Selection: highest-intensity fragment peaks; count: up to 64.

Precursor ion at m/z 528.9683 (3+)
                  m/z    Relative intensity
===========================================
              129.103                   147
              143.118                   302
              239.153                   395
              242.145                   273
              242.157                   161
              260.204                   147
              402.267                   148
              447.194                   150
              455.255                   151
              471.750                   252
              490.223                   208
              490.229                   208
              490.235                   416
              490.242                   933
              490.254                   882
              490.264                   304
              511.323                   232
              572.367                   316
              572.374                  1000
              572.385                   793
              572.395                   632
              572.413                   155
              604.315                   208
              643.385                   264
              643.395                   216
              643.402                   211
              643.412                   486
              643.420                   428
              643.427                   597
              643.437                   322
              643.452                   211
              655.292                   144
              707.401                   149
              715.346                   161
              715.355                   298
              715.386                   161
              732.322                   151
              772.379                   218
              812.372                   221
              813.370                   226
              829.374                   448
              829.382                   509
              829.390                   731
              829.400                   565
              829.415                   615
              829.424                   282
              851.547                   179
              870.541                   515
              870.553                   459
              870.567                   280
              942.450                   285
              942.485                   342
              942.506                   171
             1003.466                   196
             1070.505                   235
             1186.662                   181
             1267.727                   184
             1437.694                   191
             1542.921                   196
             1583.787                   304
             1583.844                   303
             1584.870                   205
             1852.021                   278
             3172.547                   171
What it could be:
1. ARFDPQGGLAGIAAIK	probable, 90%
PTMs: none
Calculated mass: 1583.8784 Da
Intensity explained: 26%
Bond coverage: 7 of 15
Source protein: HLA class II histocompatibility antigen, DO alpha chain (HLA-DOA, P06340)
Location: 78-93
Species: Homo sapiens
Observed mass: 1583.883 Da
Order not fixed by the main ion series: A1-D4, P5-Q6, G11-I12, A13-K16
Fragment annotation: y1-H2O+ = 129.10, y4+ = 402.27, b9++ = 471.75, b4+ = 490.24, y6+ = 572.37, y7+ = 643.41, b6+ = 715.36, b7+ = 772.38, b8-NH3+ = 812.37, b8-NH3+ 13C = 813.37, b8+ = 829.40, y10+ = 870.54, b9+ = 942.49

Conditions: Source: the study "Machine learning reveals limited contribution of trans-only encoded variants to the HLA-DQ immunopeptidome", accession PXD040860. Taxon: Homo sapiens. Undigested sample; no protease applied. For these measurements the instrument was TripleTOF 5600.